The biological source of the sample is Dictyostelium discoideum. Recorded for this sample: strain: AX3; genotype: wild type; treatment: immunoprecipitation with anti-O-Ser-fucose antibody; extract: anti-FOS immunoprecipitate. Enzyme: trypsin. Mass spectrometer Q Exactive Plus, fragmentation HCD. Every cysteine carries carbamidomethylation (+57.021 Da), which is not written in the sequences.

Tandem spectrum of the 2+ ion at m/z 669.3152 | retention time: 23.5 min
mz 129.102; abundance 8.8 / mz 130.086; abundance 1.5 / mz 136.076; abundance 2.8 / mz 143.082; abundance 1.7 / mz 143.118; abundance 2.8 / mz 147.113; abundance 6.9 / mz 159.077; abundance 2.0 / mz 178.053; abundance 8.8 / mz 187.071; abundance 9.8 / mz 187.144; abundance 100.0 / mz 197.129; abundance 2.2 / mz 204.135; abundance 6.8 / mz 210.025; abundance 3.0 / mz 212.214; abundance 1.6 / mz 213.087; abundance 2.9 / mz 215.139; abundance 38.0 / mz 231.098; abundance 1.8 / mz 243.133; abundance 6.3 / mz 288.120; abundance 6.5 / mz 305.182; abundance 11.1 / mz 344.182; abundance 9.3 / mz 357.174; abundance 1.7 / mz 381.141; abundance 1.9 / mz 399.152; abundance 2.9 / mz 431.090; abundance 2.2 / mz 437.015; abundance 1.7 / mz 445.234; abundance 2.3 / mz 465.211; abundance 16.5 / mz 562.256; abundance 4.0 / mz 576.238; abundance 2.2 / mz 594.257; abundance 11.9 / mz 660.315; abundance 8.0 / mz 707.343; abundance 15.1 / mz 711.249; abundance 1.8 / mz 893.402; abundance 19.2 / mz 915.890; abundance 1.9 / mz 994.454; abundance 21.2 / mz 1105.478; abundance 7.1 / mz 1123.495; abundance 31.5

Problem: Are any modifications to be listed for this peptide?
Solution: Modifications to report: none.

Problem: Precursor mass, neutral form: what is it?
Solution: M = (m/z − 1.00728) × 2 = 1336.616 Da.

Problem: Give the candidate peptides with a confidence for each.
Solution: TLETGEIECTGK (99%)

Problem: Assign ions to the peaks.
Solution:
ion	m/z
y_1	147.11
y_2	204.14
y_3	305.18
y_4	465.21
y_5	594.26
y_6	707.34
y_8	893.40
y_9	994.45
y_10	1123.50
y_10++	562.26
b_2	215.14
b_3	344.18
b_4	445.23
y_1-H2O	129.10
y_1-NH3	130.09
y_5-H2O	576.24
y_10-H2O	1105.48
b_2-H2O	197.13
a_2	187.14
precursor-H2O++	660.32
TG internal	159.08
GE internal	187.07
ET-H2O internal	213.09
ET internal	231.10
LE internal	243.13
ETG internal	288.12